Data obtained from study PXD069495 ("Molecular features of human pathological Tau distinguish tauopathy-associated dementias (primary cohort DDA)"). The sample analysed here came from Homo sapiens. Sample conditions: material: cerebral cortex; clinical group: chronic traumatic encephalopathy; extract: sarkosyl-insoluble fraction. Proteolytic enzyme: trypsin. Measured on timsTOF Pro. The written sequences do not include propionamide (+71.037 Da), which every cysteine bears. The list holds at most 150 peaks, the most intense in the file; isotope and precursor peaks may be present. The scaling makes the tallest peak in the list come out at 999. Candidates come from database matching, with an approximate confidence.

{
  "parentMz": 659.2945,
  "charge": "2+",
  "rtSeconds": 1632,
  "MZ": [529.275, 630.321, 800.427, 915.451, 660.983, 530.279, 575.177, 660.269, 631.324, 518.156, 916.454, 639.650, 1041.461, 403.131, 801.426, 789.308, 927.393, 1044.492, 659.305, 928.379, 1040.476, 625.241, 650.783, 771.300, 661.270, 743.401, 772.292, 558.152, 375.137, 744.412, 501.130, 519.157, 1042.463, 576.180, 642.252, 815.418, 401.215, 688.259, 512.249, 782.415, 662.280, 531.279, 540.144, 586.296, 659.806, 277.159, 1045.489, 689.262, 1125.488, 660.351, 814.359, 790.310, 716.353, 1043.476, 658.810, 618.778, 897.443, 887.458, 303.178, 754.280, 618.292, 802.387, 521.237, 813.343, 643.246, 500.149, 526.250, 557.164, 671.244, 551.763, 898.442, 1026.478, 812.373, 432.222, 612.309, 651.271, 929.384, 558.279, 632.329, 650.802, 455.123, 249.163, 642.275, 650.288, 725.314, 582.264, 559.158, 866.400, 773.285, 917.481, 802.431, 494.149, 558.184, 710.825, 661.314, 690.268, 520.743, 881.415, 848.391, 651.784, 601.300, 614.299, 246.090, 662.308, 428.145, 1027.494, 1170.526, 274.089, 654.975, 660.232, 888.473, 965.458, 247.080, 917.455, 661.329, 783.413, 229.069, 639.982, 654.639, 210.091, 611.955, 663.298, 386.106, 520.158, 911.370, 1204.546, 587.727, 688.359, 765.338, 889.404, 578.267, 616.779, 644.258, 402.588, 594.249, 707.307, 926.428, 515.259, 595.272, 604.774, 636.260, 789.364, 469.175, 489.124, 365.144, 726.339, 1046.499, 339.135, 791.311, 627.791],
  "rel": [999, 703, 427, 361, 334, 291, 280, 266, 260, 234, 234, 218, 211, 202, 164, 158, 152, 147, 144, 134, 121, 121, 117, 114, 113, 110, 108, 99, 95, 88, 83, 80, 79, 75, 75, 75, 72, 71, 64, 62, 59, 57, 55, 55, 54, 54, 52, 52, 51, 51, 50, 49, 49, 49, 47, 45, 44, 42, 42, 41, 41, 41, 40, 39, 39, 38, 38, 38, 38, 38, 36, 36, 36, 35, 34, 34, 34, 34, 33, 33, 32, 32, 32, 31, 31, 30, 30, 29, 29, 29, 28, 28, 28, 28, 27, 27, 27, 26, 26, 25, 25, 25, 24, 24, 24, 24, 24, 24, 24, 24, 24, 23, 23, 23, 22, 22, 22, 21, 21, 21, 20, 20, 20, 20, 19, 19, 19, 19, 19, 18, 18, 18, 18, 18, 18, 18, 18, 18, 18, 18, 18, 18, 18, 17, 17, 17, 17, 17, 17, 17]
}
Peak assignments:
y2 +QR 303.178
y3 +E 432.222
y4 +P 529.275
y5 +T 630.321
y6 +L 743.401
y7 +G 800.427
y8 +D 915.451
y9 +E 1044.492
b2 +(+27.99)-MN 274.089
b3 +E 403.131
b4 +D 518.156
b5 +G 575.177
b6 +L 688.259
b7 +T 789.308
y4-NH3 512.249
y5-H2O 612.309
y7-H2O 782.415
y8-H2O 897.443
y9-H2O 1026.478
b3-NH3 386.106
b4-H2O 500.149
b4-NH3 501.130
b5-H2O 557.164
b5-NH3 558.152
b6-NH3 671.244
b7-H2O 771.300
b7-NH3 772.292
a2 246.090
a3 375.137
a6 660.269
prec-H2O++ 650.288
prec-NH3++ 650.783
b4 13C 519.157
b4 13C2 520.158
y4 13C 530.279
y4 13C2 531.279
b5-NH3 13C 559.158
b5 13C 576.180
y5 13C 631.324
y5 13C2 632.329
a6 13C 661.270
b6 13C 689.262
b6 13C2 690.268
y7-H2O 13C 783.413
b7 13C 790.310
b7 13C2 791.311
y7 13C 801.426
y7 13C2 802.431
y8-H2O 13C 898.442
y8 13C 916.454
y8 13C2 917.455
y9 13C 1045.489
y9 13C2 1046.499
Ranked matches:
1) (+27.99)-MNEDGLTPEQR, probability 0.75